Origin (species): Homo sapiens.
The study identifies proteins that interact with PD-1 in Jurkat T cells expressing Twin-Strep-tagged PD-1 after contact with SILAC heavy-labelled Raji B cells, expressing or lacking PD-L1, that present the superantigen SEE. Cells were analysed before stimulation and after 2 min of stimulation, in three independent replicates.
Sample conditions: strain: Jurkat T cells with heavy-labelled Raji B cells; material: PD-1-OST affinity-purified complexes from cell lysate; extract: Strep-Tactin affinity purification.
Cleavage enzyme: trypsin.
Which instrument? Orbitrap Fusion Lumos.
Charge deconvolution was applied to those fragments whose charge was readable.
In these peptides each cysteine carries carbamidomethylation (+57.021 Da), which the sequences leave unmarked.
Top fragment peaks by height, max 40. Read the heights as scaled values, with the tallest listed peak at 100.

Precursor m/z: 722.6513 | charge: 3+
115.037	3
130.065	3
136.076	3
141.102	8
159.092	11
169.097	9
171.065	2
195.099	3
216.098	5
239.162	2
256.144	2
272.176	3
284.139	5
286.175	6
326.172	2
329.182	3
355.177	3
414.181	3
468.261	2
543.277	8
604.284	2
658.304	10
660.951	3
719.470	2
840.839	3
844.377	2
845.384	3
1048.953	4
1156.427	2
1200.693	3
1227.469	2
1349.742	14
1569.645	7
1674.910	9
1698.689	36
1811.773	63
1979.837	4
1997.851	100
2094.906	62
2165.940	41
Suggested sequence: unknown
Observed mass: 2164.932 Da